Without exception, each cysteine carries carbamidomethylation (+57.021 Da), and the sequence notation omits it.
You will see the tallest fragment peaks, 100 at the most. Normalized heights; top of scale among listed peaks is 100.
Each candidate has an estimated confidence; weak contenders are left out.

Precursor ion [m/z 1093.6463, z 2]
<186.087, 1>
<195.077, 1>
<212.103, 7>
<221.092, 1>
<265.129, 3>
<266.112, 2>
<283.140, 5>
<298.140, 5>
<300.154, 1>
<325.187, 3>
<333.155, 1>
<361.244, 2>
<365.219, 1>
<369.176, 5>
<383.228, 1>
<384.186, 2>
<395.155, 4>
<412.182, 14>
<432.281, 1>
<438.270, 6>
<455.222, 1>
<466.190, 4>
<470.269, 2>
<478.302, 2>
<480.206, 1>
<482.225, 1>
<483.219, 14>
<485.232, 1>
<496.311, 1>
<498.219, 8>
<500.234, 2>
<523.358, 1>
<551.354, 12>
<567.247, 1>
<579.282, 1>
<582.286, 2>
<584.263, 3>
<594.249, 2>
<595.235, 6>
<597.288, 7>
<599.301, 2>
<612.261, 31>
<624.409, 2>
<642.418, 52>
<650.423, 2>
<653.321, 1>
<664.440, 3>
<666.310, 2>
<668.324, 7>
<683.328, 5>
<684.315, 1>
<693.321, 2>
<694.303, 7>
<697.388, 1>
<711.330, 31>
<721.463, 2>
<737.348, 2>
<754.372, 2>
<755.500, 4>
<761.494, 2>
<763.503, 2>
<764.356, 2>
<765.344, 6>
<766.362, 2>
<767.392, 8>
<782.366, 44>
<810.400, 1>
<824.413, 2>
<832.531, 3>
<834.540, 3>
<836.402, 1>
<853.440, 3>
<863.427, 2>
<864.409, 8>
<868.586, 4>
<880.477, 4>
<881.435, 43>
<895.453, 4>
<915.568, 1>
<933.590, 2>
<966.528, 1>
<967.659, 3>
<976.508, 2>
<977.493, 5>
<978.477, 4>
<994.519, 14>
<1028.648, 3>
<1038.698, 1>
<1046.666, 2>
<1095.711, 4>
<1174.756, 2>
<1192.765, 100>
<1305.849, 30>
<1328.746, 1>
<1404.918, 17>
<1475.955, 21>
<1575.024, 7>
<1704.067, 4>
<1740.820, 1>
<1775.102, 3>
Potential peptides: {"NPAEAEVAVIPGAVLIPLATIK": "99%"}
Modified residues: none
Explained intensity: 86%
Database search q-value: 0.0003
Precursor neutral mass: 2185.278 Da
Order not shown by the fragments: N1-P2, P17-L18, T20-K22
Identified fragments: y12 1192.765, y6 642.418, b8 782.366, b9 881.435, b7 711.330, b6 612.261, y13 1305.849, y15 1475.955, y14 1404.918, b4 412.182, b5 483.219, b10 994.519, internal-PGAVLI 551.354, b9-NH3 864.409, internal-PAEAE 498.219, b7-NH3 694.303, internal-PAEAEV 597.288, y16 1575.024, b2 212.103, b8-NH3 765.344, b6-NH3 595.235, internal-PGAVL 438.270, internal-PAE 298.140, internal-PAEA 369.176, b10-NH3 977.493, b3 283.140, y7 755.500, y8 868.586, b5-NH3 466.190, y11 1095.711, b4-NH3 395.155, y17 1704.067, y9 967.659, y18 1775.102, a9 853.440, internal-PGAV 325.187, a6 584.263, b3-H2O 265.129, b3-NH3 266.112, b8-H2O 764.356, b9-H2O 863.427, b7-H2O 693.321, y3 361.244, y12-H2O 1174.756, a8 754.372, b6-H2O 594.249, a4 384.186, y6-H2O 624.409, b10-H2O 976.508, a10 966.528, internal-PLAT 383.228, a5 455.222, y10 1038.698, internal-PLATI 496.311, y4 432.281, internal-AEV 300.154, b2-NH3 195.077

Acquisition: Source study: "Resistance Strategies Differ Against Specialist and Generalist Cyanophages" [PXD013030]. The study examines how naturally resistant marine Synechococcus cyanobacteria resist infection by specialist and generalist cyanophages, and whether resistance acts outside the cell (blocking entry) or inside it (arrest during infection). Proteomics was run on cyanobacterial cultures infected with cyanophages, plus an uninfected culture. Experimental condition: organism: Synechococcus; treatment: cyanophage infection. The protease used was trypsin. Fragmentation by HCD; spectra measured on Q Exactive.